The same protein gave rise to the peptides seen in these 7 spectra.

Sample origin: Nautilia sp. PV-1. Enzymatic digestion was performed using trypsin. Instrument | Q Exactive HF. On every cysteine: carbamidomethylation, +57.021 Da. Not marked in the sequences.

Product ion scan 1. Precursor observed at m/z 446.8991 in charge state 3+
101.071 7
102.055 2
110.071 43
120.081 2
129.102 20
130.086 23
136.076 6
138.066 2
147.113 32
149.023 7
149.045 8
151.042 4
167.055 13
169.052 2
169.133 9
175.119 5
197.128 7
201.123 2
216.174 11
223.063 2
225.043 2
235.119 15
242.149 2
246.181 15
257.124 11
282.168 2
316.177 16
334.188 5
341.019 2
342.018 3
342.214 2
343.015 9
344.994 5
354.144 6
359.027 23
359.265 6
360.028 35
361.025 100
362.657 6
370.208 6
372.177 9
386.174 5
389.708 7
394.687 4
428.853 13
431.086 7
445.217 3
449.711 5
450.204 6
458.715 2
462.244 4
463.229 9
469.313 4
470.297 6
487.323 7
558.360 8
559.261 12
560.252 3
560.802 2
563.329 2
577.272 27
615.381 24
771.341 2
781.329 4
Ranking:
- HPVENM[Oxidation]GAQLVK | 0.99
Fragment annotation: 101.071 = immonium Q; 102.055 = immonium E; 110.071 = immonium H; 129.102 = y1-H2O+; 130.086 = y1-NH3+; 147.113 = y1+; 169.133 = int. PV-CO; 197.128 = int. PV; 235.119 = b2+; 242.149 = int. QL; 246.181 = y2+; 257.124 = int. GAQ; 316.177 = b3-H2O+; 334.188 = b3+; 354.144 = b6-NH3++; 359.265 = y3+; 362.657 = b6++; 370.208 = int. GAQL; 445.217 = b4-H2O+; 463.229 = b4+; 469.313 = y4-H2O+; 470.297 = y4-NH3+; 487.323 = y4+; 558.360 = y5+; 559.261 = b5-H2O+; 577.272 = b5+; 615.381 = y6+; 781.329 = b7+

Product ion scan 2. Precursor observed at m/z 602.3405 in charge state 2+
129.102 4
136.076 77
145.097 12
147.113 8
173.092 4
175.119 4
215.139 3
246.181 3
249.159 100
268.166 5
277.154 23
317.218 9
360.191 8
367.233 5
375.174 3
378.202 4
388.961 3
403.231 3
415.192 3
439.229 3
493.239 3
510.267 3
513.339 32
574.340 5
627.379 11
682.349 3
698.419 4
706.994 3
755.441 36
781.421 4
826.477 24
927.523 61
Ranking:
- YITAGANPVAVK | 0.99
Fragment annotation: 129.102 = y1-H2O+; 136.076 = immonium Y; 145.097 = int. TA-CO; 147.113 = y1+; 173.092 = int. TA; 215.139 = int. IT; 246.181 = y2+; 249.159 = a2+; 268.166 = int. PVA; 277.154 = b2+; 317.218 = y3+; 360.191 = b3-H2O+; 367.233 = int. PVAV; 378.202 = b3+; 513.339 = y5+; 627.379 = y6+; 698.419 = y7+; 755.441 = y8+; 826.477 = y9+; 927.523 = y10+

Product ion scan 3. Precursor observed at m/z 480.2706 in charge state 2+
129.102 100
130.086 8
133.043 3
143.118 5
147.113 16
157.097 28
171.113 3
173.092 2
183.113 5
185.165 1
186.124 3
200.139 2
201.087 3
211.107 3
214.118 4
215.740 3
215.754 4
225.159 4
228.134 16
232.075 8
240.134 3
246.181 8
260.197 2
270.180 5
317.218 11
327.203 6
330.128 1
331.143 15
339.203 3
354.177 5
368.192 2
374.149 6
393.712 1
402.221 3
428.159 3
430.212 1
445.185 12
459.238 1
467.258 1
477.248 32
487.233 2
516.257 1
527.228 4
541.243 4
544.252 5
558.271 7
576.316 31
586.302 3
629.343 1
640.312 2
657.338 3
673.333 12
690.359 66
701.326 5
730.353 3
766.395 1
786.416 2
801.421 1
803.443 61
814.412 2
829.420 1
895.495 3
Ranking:
- GVLNVCAVK | 0.99
Fragment annotation: 129.102 = a2+; 130.086 = y1-NH3+; 133.043 = immonium C(cam); 143.118 = int. AV-CO; 147.113 = y1+; 157.097 = b2+; 171.113 = int. AV; 186.124 = int. NV-CO; 200.139 = int. LN-CO; 214.118 = int. NV; 228.134 = int. LN; 232.075 = int. CA; 246.181 = y2+; 270.180 = b3+; 317.218 = y3+; 327.203 = int. VLN; 331.143 = int. VCA; 374.149 = int. NVC; 393.712 = y7-NH3++; 402.221 = y7++; 430.212 = int. VCAV; 445.185 = int. NVCA; 459.238 = y4-H2O+; 477.248 = y4+; 487.233 = int. LNVC; 576.316 = y5+; 673.333 = y6-NH3+; 690.359 = y6+; 786.416 = y7-NH3+; 803.443 = y7+

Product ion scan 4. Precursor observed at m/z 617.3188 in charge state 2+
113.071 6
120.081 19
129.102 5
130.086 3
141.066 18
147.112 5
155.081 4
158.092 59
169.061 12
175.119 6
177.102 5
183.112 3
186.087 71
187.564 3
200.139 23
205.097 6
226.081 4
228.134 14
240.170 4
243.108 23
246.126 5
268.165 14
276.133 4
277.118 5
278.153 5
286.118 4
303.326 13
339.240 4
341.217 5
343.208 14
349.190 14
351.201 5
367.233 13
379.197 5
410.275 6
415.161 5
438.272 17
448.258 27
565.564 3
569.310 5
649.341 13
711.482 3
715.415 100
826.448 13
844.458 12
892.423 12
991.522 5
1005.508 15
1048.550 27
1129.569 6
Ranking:
- NAGFEPGIVAMK | 0.99
Fragment annotation: 120.081 = immonium F; 129.102 = y1-H2O+; 130.086 = y1-NH3+; 147.112 = y1+; 155.081 = int. PG; 158.092 = a2+; 169.061 = b2-NH3+; 177.102 = int. GF-CO; 186.087 = b2+; 205.097 = int. GF; 226.081 = b3-NH3+; 243.108 = b3+; 268.165 = int. PGI; 276.133 = int. AGF; 277.118 = int. FE; 278.153 = y2+; 341.217 = int. GIVA; 349.190 = y3+; 367.233 = int. PGIV; 438.272 = int. PGIVA; 448.258 = y4+; 569.310 = int. PGIVAM; 715.415 = y7+; 826.448 = y8-H2O+; 844.458 = y8+; 991.522 = y9+; 1048.550 = y10+

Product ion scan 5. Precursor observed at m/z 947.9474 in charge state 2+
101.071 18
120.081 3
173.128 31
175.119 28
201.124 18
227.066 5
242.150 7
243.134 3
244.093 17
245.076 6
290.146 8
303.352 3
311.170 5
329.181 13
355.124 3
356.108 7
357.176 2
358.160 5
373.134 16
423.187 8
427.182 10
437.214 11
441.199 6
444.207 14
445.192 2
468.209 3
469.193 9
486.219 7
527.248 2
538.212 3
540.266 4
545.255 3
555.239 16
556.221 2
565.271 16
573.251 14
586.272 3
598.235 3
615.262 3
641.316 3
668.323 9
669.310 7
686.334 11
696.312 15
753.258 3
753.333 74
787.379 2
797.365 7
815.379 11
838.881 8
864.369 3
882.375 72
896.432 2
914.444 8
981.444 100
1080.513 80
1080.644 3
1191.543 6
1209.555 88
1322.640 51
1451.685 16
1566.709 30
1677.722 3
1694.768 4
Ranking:
- SLQDELEVVEGMQFDR | 0.99
Fragment annotation: 101.071 = immonium Q; 120.081 = immonium F; 173.128 = a2+; 175.119 = y1+; 201.124 = b2+; 227.066 = int. DE-H2O; 242.150 = int. LQ; 243.134 = int. EL; 244.093 = int. QD; 245.076 = int. DE; 290.146 = y2+; 311.170 = b3-H2O+; 329.181 = b3+; 355.124 = int. QDE-H2O; 357.176 = int. LQD; 358.160 = int. DEL; 373.134 = int. QDE; 427.182 = b4-NH3+; 437.214 = y3+; 444.207 = b4+; 486.219 = int. LQDE; 545.255 = a5+; 555.239 = b5-H2O+; 556.221 = b5-NH3+; 565.271 = y4+; 573.251 = b5+; 668.323 = b6-H2O+; 669.310 = b6-NH3+; 686.334 = b6+; 696.312 = y5+; 753.333 = y6+; 787.379 = a7+; 797.365 = b7-H2O+; 815.379 = b7+; 838.881 = y14-H2O++; 864.369 = y7-H2O+; 882.375 = y7+; 896.432 = b8-H2O+; 914.444 = b8+; 981.444 = y8+; 1080.513 = y9+; 1191.543 = y10-H2O+; 1209.555 = y10+; 1322.640 = y11+; 1451.685 = y12+; 1566.709 = y13+; 1694.768 = y14+

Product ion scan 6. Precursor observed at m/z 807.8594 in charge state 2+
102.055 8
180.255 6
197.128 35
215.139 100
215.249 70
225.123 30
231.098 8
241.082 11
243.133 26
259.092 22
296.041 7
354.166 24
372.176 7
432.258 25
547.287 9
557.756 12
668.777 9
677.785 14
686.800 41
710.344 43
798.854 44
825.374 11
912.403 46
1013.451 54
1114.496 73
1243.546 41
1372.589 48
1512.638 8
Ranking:
- EIEETTSDYDREK | 0.99
Fragment annotation: 102.055 = a1+; 215.139 = a2+; 225.123 = b2-H2O+; 231.098 = int. ET; 241.082 = int. EE-H2O; 243.133 = b2+; 259.092 = int. EE; 354.166 = b3-H2O+; 372.176 = b3+; 432.258 = y3+; 547.287 = y4+; 557.756 = y9++; 677.785 = y11-H2O++; 686.800 = y11++; 710.344 = y5+; 798.854 = parent-H2O++; 825.374 = y6+; 912.403 = y7+; 1013.451 = y8+; 1114.496 = y9+; 1243.546 = y10+; 1372.589 = y11+

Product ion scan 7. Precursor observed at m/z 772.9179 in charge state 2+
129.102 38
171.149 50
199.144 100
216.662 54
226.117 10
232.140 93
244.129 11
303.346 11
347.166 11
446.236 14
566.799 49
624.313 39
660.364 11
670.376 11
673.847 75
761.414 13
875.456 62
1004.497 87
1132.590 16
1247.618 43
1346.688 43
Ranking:
- VVVDKENTTIVDGR | 0.99
Fragment annotation: 171.149 = a2+; 199.144 = b2+; 232.140 = y2+; 244.129 = int. DK; 347.166 = y3+; 446.236 = y4+; 566.799 = y10++; 624.313 = y11++; 660.364 = y6+; 670.376 = b6+; 673.847 = y12++; 761.414 = y7+; 875.456 = y8+; 1004.497 = y9+; 1132.590 = y10+; 1247.618 = y11+; 1346.688 = y12+

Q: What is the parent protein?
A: Chaperonin GroEL (groEL, B9L698, Nautilia profundicola).

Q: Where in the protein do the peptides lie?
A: HPVENMGAQLVK (64-75), YITAGANPVAVK (106-117), SLQDELEVVEGMQFDR (182-197), GVLNVCAVK (270-278), VVVDKENTTIVDGR (324-337), EIEETTSDYDREK (353-365), NAGFEPGIVAMK (457-468).

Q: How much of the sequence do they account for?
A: 88 of 545 residues, which is 16%.